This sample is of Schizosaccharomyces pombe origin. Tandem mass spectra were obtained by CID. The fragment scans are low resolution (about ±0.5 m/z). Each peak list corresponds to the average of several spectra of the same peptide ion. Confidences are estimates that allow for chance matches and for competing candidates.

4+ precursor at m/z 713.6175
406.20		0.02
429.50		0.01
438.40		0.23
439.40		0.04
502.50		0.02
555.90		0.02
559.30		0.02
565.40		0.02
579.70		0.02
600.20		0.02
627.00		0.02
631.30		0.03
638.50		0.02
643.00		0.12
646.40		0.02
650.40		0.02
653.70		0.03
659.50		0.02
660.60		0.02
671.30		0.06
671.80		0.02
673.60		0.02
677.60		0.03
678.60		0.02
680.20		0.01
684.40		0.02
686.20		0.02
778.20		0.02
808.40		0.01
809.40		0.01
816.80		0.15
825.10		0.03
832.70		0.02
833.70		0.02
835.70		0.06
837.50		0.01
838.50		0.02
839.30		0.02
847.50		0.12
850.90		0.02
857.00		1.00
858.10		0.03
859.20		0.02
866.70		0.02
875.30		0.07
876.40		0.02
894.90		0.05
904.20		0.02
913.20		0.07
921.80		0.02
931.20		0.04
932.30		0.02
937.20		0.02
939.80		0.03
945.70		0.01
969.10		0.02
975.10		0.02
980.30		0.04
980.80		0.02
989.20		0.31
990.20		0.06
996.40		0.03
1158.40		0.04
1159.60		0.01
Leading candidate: LGLPYVDVIM(+15.99)AHRPDPSVPM(+15.99)EEVVR
Reliability: secure
PTMs: oxidation on M10 and oxidation on M20
Bonds covered: 5 of 24
Ion assignments:
631.30 → y5
875.30 → y7
438.40 → y7²⁺
1158.40 → y10
857.00 → y22³⁺
643.00 → b6
847.50 → b15²⁺
989.20 → b18²⁺
876.40 → y7 M+1
1159.60 → y10 M+1